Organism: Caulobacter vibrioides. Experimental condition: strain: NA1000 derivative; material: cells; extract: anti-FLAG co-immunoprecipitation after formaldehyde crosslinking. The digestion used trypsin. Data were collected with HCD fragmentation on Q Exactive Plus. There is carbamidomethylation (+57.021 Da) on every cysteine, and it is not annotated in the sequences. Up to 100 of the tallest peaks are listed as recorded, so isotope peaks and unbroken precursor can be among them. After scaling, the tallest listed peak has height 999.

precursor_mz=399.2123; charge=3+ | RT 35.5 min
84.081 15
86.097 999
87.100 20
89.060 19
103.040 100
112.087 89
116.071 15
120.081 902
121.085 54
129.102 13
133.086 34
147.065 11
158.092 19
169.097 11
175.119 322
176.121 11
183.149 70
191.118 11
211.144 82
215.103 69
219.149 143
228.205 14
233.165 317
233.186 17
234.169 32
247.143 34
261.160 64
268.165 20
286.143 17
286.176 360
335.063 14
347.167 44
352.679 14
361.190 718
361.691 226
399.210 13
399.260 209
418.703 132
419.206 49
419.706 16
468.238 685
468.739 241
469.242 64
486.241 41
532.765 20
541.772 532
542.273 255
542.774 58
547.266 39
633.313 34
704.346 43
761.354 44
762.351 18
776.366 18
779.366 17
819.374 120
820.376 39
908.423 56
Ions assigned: 86.10 = imm. L/I; 87.10 = imm. L/I isotope; 112.09 = imm. R-NH3; 120.08 = imm. F; 121.09 = imm. F isotope; 158.09 = y1-NH3; 175.12 = y1; 176.12 = y1 isotope; 215.10 = int(VD); 219.15 = int(FV-CO); 233.17 = a2; 234.17 = a2 isotope; 247.14 = int(FV); 261.16 = b2; 347.17 = y3; 352.68 = y6-NH3++; 361.19 = y6++; 361.69 = y6++ isotope; 399.21 = prec+++; 418.70 = y7++; 419.21 = y7++ isotope; 419.71 = y7++ 2nd isotope; 468.24 = y8++; 468.74 = y8++ isotope; 469.24 = y8++ 2nd isotope; 486.24 = y4-NH3; 532.77 = y9-H2O++; 541.77 = y9++; 542.27 = y9++ isotope; 542.77 = y9++ 2nd isotope; 633.31 = y5-NH3; 704.35 = y6-NH3; 819.37 = y7-NH3; 820.38 = y7-NH3 isotope
Interpretation: LFVDAFRGDR
ID confidence: 0.99
Mods: none; Theoretical neutral mass: 1194.6146 Da; Mass error: +0.4 ppm; Backbone bonds with an ion: 6 of 9; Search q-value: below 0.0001; Taxon: Caulobacter vibrioides